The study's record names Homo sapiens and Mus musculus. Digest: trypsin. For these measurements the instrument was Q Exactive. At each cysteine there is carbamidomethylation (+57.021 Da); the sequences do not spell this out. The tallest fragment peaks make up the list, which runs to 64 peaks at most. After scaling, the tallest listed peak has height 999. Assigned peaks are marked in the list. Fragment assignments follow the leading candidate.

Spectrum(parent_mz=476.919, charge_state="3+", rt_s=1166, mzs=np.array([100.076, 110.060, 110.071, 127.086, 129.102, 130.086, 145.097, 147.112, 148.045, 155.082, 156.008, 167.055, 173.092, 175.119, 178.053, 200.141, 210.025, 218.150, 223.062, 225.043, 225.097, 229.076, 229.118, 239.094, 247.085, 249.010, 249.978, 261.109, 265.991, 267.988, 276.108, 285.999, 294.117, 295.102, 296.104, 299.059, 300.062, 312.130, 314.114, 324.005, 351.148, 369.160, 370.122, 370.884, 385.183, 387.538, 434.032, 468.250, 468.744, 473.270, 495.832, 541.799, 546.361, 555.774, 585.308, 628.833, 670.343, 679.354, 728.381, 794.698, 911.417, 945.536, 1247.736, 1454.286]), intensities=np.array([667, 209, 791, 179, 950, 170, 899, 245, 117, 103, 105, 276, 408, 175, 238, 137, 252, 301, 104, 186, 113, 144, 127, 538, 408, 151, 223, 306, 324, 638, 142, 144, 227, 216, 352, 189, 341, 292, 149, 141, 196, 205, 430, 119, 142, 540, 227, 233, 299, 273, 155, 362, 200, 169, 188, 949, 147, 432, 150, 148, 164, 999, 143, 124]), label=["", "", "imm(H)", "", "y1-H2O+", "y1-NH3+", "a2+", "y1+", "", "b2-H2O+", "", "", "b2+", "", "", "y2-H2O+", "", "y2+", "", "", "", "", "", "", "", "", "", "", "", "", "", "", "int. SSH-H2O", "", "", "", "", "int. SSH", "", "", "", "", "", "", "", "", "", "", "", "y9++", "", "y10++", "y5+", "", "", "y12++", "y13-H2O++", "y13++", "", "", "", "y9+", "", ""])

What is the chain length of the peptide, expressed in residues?
14 residues in total.

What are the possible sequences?
ATSSHPNSTSLKAK
Chance of being right: 99%
Also possible: none found

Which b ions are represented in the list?
b2.

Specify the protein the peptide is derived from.
E3 ubiquitin/ISG15 ligase TRIM25 (TRIM25, Q14258, Homo sapiens), residues 426 to 439.

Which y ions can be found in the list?
y1, y2, y5, y9, y10, y12 and y13.

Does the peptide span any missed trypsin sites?
Number missed: 1, directly after K12.